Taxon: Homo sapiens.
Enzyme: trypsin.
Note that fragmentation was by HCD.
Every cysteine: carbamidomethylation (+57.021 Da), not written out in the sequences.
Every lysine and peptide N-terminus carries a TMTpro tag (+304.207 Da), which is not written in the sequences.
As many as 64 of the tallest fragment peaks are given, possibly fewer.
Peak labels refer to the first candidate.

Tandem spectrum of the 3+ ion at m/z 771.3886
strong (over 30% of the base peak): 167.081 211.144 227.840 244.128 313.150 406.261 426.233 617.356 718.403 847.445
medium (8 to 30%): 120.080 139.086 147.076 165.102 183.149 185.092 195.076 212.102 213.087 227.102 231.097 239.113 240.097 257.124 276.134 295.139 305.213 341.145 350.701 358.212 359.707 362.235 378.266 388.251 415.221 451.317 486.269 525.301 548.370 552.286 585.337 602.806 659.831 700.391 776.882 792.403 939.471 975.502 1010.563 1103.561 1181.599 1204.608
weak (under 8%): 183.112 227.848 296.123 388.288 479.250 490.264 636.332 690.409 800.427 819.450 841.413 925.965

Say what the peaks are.
F immonium = 120.080, y1+ = 147.076, int(PL-CO) = 183.149, int(PL) = 211.144, int(PN) = 212.102, int(TE-H2O) = 213.087, y2-NH3+ = 227.102, int(TE) = 231.097, y2+ = 244.128, int(QQ) = 257.124, int(FQ) = 276.134, whole tag = 305.213, y3-H3PO4+ = 313.150, int(PLF) = 358.212, a1+ = 378.266, b1+ = 406.261, y4-H3PO4+ = 426.233, int(PLFQ) = 486.269, y5-H3PO4+ = 525.301, int(PLFQV) = 585.337, b3+ = 617.356, a4+ = 690.409, b4-H2O+ = 700.391, b4+ = 718.403, y7-H3PO4+ = 800.427, a5+ = 819.450, b5+ = 847.445, b6+ = 975.502, y9-H3PO4+ = 1010.563, b7+ = 1103.561, b8+ = 1204.608

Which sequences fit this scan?
TPNTEQQTPLFQVIS(ph)PQ (prob. 0.99)

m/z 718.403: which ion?
m/z 718.403 is b4+: the first 4 residues (TPNT), charge 1+.